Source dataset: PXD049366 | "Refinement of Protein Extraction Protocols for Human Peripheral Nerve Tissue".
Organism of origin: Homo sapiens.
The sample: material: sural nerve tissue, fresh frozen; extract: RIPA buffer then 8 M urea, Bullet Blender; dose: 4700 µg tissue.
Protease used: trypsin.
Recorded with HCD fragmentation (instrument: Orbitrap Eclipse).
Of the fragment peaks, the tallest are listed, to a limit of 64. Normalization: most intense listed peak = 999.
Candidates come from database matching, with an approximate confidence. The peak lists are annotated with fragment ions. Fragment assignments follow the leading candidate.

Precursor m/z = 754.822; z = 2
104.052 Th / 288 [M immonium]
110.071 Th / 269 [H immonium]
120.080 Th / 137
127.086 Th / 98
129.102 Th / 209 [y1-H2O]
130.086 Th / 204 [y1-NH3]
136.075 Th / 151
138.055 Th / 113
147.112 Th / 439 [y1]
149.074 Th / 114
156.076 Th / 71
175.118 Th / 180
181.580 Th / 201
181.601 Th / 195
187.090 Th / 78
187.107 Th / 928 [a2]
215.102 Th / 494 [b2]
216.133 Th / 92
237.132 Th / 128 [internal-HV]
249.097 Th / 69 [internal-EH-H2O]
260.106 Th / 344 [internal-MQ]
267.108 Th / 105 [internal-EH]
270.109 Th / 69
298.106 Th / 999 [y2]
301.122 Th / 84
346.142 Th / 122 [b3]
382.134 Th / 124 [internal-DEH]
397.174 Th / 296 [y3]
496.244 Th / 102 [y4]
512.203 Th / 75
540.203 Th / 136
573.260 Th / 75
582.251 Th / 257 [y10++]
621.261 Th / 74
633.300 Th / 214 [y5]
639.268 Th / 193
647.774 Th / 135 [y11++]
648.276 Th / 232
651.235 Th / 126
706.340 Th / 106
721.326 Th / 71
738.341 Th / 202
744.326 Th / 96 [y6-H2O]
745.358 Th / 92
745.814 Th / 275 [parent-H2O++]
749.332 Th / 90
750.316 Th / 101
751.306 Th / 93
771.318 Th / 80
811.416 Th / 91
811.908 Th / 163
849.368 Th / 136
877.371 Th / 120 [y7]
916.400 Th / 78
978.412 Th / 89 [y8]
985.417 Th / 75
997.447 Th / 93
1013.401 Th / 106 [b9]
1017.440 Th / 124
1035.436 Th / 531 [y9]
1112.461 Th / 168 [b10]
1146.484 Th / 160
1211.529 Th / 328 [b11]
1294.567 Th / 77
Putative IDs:
- DVMQGTDEHVVC(triox)K, fairly confident
PTMs: trioxidation on C12
Intensity explained: 63%
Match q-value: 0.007
Protein match: Immunoglobulin heavy constant mu (IGHM, P01871)
Organism: Homo sapiens
Observed mass: 1507.629 Da